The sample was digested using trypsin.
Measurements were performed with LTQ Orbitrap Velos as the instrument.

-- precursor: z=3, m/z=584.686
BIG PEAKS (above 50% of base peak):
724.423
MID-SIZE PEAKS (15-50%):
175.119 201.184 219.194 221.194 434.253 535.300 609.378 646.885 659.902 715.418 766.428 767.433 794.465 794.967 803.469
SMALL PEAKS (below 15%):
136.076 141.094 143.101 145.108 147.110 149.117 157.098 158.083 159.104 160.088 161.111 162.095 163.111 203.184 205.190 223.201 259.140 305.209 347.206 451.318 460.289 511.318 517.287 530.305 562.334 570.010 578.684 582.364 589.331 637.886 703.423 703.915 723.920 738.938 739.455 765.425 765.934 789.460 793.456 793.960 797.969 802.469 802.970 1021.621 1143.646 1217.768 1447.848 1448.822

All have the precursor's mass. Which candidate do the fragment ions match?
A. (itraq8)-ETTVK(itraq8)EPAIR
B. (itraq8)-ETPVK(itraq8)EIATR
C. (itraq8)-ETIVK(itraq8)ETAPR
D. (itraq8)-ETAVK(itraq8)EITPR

(B)
Count the b and y ions that match: 7 for A, 16 for B, 7 for C and 7 for D.

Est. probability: 0.99
Fragment annotation:
175.119 → y1+
259.140 → y2-NH3+
305.209 → tag ion
347.206 → y3+
434.253 → b1+
460.289 → y4+
511.318 → y6++
517.287 → b2-H2O+
535.300 → b2+
578.684 → precursor-H2O+++
582.364 → b5++
589.331 → y5+
609.378 → y8++
637.886 → b6-H2O++
646.885 → b6++
659.902 → y9++
703.423 → b7++
738.938 → b8++
789.460 → b9++
1021.621 → y6+
1217.768 → y8+